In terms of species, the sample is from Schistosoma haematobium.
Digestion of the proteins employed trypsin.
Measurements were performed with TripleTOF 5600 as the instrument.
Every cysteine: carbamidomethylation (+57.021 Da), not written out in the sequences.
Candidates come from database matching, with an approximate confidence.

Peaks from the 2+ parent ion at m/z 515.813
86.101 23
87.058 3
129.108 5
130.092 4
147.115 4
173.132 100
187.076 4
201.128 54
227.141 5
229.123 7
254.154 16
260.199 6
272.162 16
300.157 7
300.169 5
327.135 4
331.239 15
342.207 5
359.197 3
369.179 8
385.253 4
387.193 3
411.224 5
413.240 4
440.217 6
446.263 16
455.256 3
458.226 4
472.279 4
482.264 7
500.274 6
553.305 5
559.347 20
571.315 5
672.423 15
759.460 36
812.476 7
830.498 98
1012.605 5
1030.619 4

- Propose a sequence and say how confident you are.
  SLASLIDALK - high

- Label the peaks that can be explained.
  - 147.12: y1
- 173.13: a2
- 201.13: b2
- 254.15: b3-H2O
- 260.20: y2
- 272.16: b3
- 300.16: internal IDA
- 331.24: y3
- 359.20: b4
- 413.24: internal LIDA
- 446.26: y4
- 472.28: b5
- 559.35: y5
- 672.42: y6
- 759.46: y7
- 812.48: y8-H2O
- 830.50: y8
- 1030.62: prec

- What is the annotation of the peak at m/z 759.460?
  That peak, m/z 759.460, is y7: the last 7 residues (SLIDALK), charge 1+.

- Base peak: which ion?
  Assignment for m/z 173.132: a2, i.e. the first 2 residues (SL), charge 1+, minus CO.

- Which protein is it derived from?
  Blue light receptor (WC2_17, A0A922IJ86), residues 910 to 919; it is shared, with other genes numbering 1.

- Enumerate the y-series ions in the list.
  y1, y2, y3, y4, y5, y6, y7 and y8.